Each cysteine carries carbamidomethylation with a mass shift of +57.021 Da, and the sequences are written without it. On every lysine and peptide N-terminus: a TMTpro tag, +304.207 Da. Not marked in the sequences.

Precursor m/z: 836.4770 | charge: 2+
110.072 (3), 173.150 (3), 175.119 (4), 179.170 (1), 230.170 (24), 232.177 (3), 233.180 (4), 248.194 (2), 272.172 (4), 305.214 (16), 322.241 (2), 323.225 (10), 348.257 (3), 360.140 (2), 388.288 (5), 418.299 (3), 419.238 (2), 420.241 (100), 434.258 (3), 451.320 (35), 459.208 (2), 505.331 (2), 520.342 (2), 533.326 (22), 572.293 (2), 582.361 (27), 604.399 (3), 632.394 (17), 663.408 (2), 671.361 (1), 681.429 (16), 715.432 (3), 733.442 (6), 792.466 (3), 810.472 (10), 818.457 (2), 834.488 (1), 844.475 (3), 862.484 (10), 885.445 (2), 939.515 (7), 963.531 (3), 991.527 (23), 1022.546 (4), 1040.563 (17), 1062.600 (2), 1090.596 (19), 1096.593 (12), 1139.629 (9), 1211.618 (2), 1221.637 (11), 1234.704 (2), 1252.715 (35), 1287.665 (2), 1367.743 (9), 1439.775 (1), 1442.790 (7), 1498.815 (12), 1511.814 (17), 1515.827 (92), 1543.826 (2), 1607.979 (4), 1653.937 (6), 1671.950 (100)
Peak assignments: y1 +K (451.320), y2 +M (582.361), y3 +V (681.429), y4 +E (810.472), y5 +E (939.515), y6 +T (1040.563), y7 +V (1139.629), y8 +L (1252.715), b1 +N(deam) (420.241), b2 +L (533.326), b3 +V (632.394), b4 +T (733.442), b5 +E (862.484), b6 +E (991.527), b7 +V (1090.596), b8 +M (1221.637), y4-H2O (792.466), y6-H2O (1022.546), y8-H2O (1234.704), b4-H2O (715.432), b5-H2O (844.475), a2 (505.331), a3 (604.399), a5 (834.488), a6 (963.531), a7 (1062.600), precursor (1671.950), int TEE (360.140), int VTEE (459.208), whole tag (305.214)
Match: N(deam)LVTEEVMK, confident
Modified residues: deamidation on N1; Calculated monoisotopic mass: 1670.9410 Da; Matched intensity: 67%; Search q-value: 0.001; Protein: Glucose-6-phosphate isomerase (GPI, A0A9F2WK37); Protein positions: 31-39; Species: Python bivittatus; Neutral mass: 1670.939 Da

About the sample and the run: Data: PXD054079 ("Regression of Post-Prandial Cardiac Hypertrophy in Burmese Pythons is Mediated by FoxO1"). Taxon: Python bivittatus. Sample details: material: heart ventricle tissue; mixed: pooled feeding timepoints (TMT multiplex). Digested with trypsin. Data acquired on Q Exactive HF-X. Peaks come from MaxQuant's processed lists, in which most multiply charged fragments are given as 1+.